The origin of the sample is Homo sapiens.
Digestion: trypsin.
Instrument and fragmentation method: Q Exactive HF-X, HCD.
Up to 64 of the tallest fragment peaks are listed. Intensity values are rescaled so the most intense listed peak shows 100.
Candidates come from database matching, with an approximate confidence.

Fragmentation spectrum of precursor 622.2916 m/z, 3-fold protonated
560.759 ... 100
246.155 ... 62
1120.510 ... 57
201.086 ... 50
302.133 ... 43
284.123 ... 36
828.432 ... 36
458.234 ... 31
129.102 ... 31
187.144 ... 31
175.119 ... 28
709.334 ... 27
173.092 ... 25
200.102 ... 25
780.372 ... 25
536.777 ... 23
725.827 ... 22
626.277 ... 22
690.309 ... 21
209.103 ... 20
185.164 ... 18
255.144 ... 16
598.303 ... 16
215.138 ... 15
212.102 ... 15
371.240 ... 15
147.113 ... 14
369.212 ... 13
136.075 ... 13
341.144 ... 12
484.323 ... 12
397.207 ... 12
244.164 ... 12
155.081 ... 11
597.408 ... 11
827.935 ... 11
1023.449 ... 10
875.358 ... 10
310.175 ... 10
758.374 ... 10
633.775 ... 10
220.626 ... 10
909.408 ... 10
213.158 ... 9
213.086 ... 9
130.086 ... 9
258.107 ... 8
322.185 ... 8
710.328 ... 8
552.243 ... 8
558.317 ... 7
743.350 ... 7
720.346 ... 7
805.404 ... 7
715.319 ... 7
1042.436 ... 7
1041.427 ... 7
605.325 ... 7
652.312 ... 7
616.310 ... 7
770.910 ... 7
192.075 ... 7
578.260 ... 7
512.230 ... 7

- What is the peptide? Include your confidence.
  AETLAGAMPNEAGGHPDAR - very high

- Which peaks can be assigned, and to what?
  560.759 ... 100 [y11++]
246.155 ... 62 [y2]
1120.510 ... 57 [y11]
201.086 ... 50 [b2]
302.133 ... 43 [b3]
284.123 ... 36 [b3-H2O]
828.432 ... 36 [unassigned]
458.234 ... 31 [y4]
129.102 ... 31 [unassigned]
187.144 ... 31 [TL-CO internal]
175.119 ... 28 [y1]
709.334 ... 27 [y7]
173.092 ... 25 [a2]
200.102 ... 25 [AGA internal]
780.372 ... 25 [y8]
536.777 ... 23 [unassigned]
725.827 ... 22 [y15++]
626.277 ... 22 [y12++]
690.309 ... 21 [y14++]
209.103 ... 20 [unassigned]
185.164 ... 18 [unassigned]
255.144 ... 16 [unassigned]
598.303 ... 16 [unassigned]
215.138 ... 15 [TL internal]
212.102 ... 15 [PN internal]
371.240 ... 15 [unassigned]
147.113 ... 14 [unassigned]
369.212 ... 13 [unassigned]
136.075 ... 13 [unassigned]
341.144 ... 12 [PNE internal]
484.323 ... 12 [unassigned]
397.207 ... 12 [b4-H2O]
244.164 ... 12 [unassigned]
155.081 ... 11 [unassigned]
597.408 ... 11 [unassigned]
827.935 ... 11 [unassigned]
1023.449 ... 10 [y10]
875.358 ... 10 [unassigned]
310.175 ... 10 [unassigned]
758.374 ... 10 [unassigned]
633.775 ... 10 [unassigned]
220.626 ... 10 [unassigned]
909.408 ... 10 [y9]
213.158 ... 9 [unassigned]
213.086 ... 9 [PD internal]
130.086 ... 9 [unassigned]
258.107 ... 8 [EAG internal]
322.185 ... 8 [unassigned]
710.328 ... 8 [unassigned]
552.243 ... 8 [y11-NH3++]
558.317 ... 7 [unassigned]
743.350 ... 7 [unassigned]
720.346 ... 7 [unassigned]
805.404 ... 7 [unassigned]
715.319 ... 7 [unassigned]
1042.436 ... 7 [unassigned]
1041.427 ... 7 [unassigned]
605.325 ... 7 [unassigned]
652.312 ... 7 [y6]
616.310 ... 7 [unassigned]
770.910 ... 7 [unassigned]
192.075 ... 7 [unassigned]
578.260 ... 7 [y5-NH3]
512.230 ... 7 [y10++]

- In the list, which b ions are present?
  b2 and b3.

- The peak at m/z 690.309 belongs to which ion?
  Peak at m/z 690.309, assigned y14++: the last 14 residues (GAMPNEAGGHPDAR), charge 2+.